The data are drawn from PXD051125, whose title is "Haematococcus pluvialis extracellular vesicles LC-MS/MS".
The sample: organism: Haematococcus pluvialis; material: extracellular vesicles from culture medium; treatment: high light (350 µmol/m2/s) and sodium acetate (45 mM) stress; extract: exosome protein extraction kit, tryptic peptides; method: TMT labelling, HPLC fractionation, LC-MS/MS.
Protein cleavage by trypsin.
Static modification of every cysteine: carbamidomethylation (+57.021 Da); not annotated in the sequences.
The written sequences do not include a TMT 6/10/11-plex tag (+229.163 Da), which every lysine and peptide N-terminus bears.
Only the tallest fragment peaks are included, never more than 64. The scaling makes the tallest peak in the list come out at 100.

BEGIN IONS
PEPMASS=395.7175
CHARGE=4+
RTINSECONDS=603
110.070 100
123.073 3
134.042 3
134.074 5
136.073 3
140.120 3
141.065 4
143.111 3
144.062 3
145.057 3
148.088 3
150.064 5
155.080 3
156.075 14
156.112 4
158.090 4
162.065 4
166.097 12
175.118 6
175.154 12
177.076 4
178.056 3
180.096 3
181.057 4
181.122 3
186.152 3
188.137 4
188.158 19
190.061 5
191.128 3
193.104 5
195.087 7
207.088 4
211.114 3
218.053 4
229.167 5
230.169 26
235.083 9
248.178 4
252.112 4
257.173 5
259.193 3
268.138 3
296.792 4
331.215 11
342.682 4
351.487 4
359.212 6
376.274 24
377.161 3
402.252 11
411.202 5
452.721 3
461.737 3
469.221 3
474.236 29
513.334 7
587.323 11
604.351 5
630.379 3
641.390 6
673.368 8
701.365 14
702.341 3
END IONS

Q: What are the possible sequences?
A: EDLNHTGAHK
Posterior probability: 99%

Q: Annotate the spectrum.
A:
mz,ion
110.070,H immonium
230.169,intact tag
257.173,y2²⁺
331.215,a1
359.212,b1
376.274,y1
411.202,b5-NH3²⁺
474.236,b2
513.334,y2
587.323,b3
641.390,y4
673.368,a4
701.365,b4

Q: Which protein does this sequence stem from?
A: Tryptophan synthase (HaLaN_20681, A0A699ZU41, Haematococcus lacustris), residues 171 to 180.